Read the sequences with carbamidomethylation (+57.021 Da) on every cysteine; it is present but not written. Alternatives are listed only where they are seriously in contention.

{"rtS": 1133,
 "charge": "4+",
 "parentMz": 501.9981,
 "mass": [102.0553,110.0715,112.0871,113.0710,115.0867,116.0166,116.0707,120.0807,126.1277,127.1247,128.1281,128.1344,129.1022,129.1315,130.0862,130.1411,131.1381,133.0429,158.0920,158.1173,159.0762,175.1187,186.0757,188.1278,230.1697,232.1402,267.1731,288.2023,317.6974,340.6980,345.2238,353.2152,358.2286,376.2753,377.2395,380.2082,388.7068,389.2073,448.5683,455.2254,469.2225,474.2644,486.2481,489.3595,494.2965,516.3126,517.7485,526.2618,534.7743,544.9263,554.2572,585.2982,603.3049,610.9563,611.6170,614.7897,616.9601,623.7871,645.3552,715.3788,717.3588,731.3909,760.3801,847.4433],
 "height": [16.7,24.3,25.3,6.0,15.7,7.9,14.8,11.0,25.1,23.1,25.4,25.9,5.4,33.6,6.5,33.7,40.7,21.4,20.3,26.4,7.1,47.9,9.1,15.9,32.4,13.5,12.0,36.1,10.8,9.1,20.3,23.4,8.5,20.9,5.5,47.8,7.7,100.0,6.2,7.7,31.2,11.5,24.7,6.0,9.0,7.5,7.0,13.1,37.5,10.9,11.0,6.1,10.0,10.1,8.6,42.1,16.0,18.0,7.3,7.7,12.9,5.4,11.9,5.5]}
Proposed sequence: TKFREDCPPDREELGR (fairly high)
Molecular formula: C83H133N27O29S; Calculated monoisotopic mass: 2003.9483 Da; Precursor mass error: +7.5 ppm; Backbone bonds with an ion: 9 of 15; Protein: FAD-linked sulfhydryl oxidase ALR (GFER, P55789); Species: Homo sapiens; Precursor neutral mass: 2003.963 Da; Order taken from the database: T1-D6, P9-D10
Identified fragments: y_1 at 175.1187, y_2 at 232.1402, y_3 at 345.2238, y_4 at 474.2644, y_5 at 603.3049, y_6^2+ at 380.2082, y_8^2+ at 486.2481, y_9^2+ at 534.7743, y_10^2+ at 614.7897, b_8^2+ at 517.7485, b_10^2+ at 623.7871, b_13^3+ at 554.2572, b_15^3+ at 610.9563, y_1-NH3 at 158.0920, y_5-H2O at 585.2982, y_9-NH3^2+ at 526.2618, imm E at 102.0553, imm R-NH3 at 112.0871, imm F at 120.0807, imm C(cam) at 133.0429

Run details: Sampled organism(s): Homo sapiens. The sample: strain: U1810; material: lung cancer cell line cells; time: 32 h after transfection; method: TMT-10plex, HiRIEF, Q Exactive. The technique used to fragment the peptides was HCD.